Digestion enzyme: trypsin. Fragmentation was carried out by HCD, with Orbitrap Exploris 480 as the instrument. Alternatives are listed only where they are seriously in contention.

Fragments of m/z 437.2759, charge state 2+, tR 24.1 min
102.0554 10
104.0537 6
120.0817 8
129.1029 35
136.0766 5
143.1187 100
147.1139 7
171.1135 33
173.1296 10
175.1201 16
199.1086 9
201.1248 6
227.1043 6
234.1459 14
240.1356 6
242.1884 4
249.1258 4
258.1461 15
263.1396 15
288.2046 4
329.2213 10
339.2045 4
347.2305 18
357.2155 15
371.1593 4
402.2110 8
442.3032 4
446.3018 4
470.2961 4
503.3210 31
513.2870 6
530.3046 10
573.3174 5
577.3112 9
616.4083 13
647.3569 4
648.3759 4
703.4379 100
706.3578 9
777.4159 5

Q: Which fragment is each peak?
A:
147.1139 y1 +K
234.1459 y2 +S
347.2305 y3 +L
446.3018 y4 +V
503.3210 y5 +G
616.4083 y6 +L
703.4379 y7 +S
171.1135 b2 +AV
258.1461 b3 +S
129.1029 y1-H2O
329.2213 y3-H2O
240.1356 b3-H2O
143.1187 a2
173.1296 int(SL-CO)
201.1248 int(SL)
357.2155 int(VSLG)

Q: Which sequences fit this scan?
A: AVSLGVLSK
Reliability: 0.99

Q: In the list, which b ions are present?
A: b2 and b3.

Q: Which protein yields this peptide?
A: Aminotransferase (C3Y92_06710, A0A4V0YQN7, Solidesulfovibrio carbinolicus), residues 213 to 221.